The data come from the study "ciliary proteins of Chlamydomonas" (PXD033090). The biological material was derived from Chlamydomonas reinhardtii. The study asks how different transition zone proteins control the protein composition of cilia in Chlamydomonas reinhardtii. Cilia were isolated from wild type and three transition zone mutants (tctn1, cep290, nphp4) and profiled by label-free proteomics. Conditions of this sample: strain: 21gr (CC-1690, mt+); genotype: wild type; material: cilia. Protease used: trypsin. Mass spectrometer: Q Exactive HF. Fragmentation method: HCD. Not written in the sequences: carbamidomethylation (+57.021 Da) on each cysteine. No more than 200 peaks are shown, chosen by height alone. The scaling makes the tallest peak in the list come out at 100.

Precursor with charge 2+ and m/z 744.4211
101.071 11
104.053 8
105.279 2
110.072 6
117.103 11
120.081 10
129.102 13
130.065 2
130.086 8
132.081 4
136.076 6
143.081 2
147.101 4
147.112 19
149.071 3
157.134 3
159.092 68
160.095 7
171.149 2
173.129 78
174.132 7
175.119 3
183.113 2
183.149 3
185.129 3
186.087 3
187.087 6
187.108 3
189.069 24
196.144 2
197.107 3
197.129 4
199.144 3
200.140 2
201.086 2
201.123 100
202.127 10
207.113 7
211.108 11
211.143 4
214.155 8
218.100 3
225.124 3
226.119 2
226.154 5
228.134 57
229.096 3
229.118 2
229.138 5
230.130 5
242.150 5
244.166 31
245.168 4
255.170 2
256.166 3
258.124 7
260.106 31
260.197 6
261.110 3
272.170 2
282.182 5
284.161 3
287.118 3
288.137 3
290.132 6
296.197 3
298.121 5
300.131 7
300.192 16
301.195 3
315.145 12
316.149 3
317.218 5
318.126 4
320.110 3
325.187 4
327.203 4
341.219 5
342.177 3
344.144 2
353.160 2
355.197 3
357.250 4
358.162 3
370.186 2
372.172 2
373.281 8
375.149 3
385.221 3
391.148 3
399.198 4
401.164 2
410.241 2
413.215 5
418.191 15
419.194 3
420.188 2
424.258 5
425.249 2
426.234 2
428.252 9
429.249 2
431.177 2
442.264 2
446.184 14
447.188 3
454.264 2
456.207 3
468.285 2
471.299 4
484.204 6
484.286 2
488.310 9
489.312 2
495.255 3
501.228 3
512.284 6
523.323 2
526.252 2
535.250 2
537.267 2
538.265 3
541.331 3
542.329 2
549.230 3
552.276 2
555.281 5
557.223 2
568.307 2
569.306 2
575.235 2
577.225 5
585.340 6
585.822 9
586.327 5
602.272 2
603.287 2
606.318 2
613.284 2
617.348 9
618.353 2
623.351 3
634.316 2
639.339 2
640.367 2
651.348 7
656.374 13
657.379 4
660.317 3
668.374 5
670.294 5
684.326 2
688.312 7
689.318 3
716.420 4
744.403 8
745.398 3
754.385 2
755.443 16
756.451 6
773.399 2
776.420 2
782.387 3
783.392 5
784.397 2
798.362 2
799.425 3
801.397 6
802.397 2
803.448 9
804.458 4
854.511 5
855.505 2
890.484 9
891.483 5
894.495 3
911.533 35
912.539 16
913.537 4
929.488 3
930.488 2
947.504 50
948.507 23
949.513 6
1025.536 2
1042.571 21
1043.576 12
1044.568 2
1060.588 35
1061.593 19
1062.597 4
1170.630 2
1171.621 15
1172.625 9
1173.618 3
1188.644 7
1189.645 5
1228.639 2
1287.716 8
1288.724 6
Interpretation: TVVQLGSSVEDLIK (99%)
Modified residues: none | Calculated monoisotopic mass: 1486.8243 Da | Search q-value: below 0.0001 | Measured neutral mass: 1486.828 Da | Residues the ladder does not order: T1-V2
Interpreted peaks: 101.071 [Imm-Q], 129.102 [y1-H2O], 130.086 [y1-NH3], 147.112 [y1], 171.149 [VV-CO internal], 173.129 [a2], 174.132 [a2 13C], 183.113 [b2-H2O], 187.108 [SV internal], 199.144 [VV internal], 200.140 [VQ-CO internal], 201.123 [b2], 202.127 [b2 13C], 211.108 [VE-H2O internal], 214.155 [QL-CO internal], 228.134 [VQ internal], 229.118 [VE internal], 229.138 [VQ internal 13C], 242.150 [QL internal], 260.197 [y2], 282.182 [b3-H2O], 300.192 [b3], 301.195 [b3 13C], 316.149 [SVE internal], 327.203 [VVQ internal], 341.219 [VQL internal], 344.144 [VED internal], 358.162 [EDL internal], 373.281 [y3], 410.241 [b4-H2O], 428.252 [b4], 431.177 [SVED internal], 488.310 [y4], 489.312 [y4 13C], 523.323 [b5-H2O], 541.331 [b5], 585.822 [y11-H2O 2+], 586.327 [y11-H2O 2+ 13C], 617.348 [y5], 618.353 [y5 13C], 716.420 [y6], 803.448 [y7], 804.458 [y7 13C], 890.484 [y8], 891.483 [y8 13C], 929.488 [y9-H2O], 930.488 [y9-H2O 13C], 947.504 [y9], 948.507 [y9 13C], 949.513 [y9 13C2], 1042.571 [y10-H2O], 1043.576 [y10-H2O 13C], 1060.588 [y10], 1061.593 [y10 13C], 1062.597 [y10 13C2], 1170.630 [y11-H2O], 1171.621 [y11-NH3], 1172.625 [y11-NH3 13C], 1173.618 [y11-NH3 13C2], 1188.644 [y11], 1189.645 [y11 13C], 1228.639 [b12], 1287.716 [y12], 1288.724 [y12 13C]